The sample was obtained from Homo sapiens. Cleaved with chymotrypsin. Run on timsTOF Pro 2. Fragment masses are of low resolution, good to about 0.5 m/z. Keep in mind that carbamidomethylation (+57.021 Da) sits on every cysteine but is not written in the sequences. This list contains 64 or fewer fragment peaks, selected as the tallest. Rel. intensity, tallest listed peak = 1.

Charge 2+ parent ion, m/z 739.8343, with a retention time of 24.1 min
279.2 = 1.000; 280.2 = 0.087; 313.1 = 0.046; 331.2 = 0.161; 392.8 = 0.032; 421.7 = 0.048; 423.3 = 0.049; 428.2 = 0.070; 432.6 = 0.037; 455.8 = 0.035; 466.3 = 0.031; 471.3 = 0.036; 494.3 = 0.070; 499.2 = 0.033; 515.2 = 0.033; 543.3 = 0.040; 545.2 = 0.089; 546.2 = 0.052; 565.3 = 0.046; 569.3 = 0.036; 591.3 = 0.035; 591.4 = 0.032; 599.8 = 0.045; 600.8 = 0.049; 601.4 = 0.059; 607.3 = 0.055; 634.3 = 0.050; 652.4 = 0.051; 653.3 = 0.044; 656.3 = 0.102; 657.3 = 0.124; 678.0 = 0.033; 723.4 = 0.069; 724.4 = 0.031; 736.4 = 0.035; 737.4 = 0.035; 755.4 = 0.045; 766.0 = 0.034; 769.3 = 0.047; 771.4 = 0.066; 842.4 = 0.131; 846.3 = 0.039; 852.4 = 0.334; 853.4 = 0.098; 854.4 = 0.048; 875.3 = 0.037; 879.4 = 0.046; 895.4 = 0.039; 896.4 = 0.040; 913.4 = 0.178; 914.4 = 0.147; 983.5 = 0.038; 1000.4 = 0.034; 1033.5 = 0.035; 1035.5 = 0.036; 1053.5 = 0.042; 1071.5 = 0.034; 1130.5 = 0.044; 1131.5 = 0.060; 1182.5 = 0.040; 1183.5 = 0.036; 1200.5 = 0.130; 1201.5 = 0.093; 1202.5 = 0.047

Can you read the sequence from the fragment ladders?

Converting the precursor at m/z 739.8343 (2+) to neutral mass gives 1477.654 Da.

From a start of water plus a proton (19.018), the y ions read from the C-terminal end:
y2 279.2: +260.2 = a gap that fits E + M, or F + L/I, or L/I + M(+15.99), or P + Y (order open)
y? 1033.5: +754.3 = residues not identified by this step
y? 1130.5: +97.0 = P
From the last y ion to the intact peptide (MH+): 348.2 = residues not identified by this step

b series, reading in from the N-terminus, initial value a proton (1.007):
b? 543.3: +542.3 = residues not identified by this step
b? 656.3: +113.0 = L/I
b? 771.4: +115.1 = D
b? 842.4: +71.0 = A
b? 913.4: +71.0 = A
b? 1000.4: +87.0 = S
b? 1071.5: +71.1 = A
b? 1200.5: +129.0 = E
Last b -> MH+ - H2O (whole peptide): 260.2 = a gap that fits E + M, or F + L/I, or L/I + M(+15.99), or P + Y (order open)

Across the two ladders, b 543.3 to the complement of y 1033.5: 97.1 = P

Sequence with mass gaps: <gap 348.2>PPLDAASAE<gap 260.2>. Any L could be I.

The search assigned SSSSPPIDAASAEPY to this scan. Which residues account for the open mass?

SSSS weighs 348.128, for the gap of 348.2.
PY weighs 260.116, for the gap of 260.2.
The peptide's calculated mass is 1477.657 Da.

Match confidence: 0.99
Peak identities: [(279.2, "y2"), (331.2, "b4-H2O"), (428.2, "b5-H2O"), (515.2, "a6"), (543.3, "b6"), (656.3, "b7"), (771.4, "b8"), (842.4, "b9"), (895.4, "b10-H2O"), (913.4, "b10"), (1000.4, "b11"), (1033.5, "y10"), (1053.5, "b12-H2O"), (1071.5, "b12"), (1130.5, "y11"), (1182.5, "b13-H2O"), (1183.5, "b13-H2O isotope"), (1200.5, "b13"), (1201.5, "b13 isotope")]